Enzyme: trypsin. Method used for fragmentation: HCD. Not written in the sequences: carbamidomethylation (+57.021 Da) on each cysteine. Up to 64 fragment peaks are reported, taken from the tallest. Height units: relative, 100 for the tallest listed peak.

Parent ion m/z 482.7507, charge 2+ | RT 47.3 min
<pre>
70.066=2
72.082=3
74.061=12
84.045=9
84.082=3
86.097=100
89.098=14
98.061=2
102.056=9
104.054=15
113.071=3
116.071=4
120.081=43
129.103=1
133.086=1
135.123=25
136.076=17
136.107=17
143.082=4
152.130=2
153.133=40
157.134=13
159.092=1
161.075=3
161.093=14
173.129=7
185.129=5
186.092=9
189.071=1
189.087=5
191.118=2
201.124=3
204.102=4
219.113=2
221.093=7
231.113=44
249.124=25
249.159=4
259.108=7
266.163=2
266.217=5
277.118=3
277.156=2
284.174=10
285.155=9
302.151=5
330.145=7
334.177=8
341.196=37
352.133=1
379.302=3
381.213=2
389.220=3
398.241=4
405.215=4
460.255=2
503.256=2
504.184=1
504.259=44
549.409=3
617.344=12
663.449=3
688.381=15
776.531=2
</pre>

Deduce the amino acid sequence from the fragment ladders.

Precursor m/z = 482.7507, charge = 2+, neutral mass = 963.487 Da.

y series read C-terminus first; origin at water plus a proton (19.018):
y1 153.133: +134.115 = K(+6.02)
y2 284.174: +131.041 = M
y3 341.196: +57.022 = G
y4 504.259: +163.063 = Y
y5 617.344: +113.085 = L/I
y6 688.381: +71.037 = A
From the end of the y ladder to the whole peptide (MH+): 276.11 = a gap that fits E + F (order open)

Combined: {276.11}ALYGMK[Label:13C(6)]. These steps give only the mass of each gap. I and L are not distinguished.

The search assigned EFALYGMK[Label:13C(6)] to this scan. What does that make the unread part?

EF accounts for the 276.11 gap (calc. 276.111).
Total: 963.483 Da calculated, 963.487 Da from the precursor.

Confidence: 0.99
What each peak is: y1 153.133, y2 284.174, y3 341.196, y4 504.259, y5 617.344, y6 688.381, b2 277.118, y1-H2O 135.123, y1-NH3 136.107, y2-H2O 266.163, b2-H2O 259.108, b3-H2O 330.145, a1 102.056, a2 249.124, int(AL-CO) 157.134, int(GM-CO) 161.075, int(AL) 185.129, int(GM) 189.071, int(FA-CO) 191.118, int(FA) 219.113, int(YG) 221.093, int(LY-CO) 249.159, int(LY) 277.156, int(LYG) 334.177, int(YGM) 352.133, int(ALYG) 405.215, E-H2O immonium 84.045, L/I immonium 86.097, M immonium 104.054, F immonium 120.081, Y immonium 136.076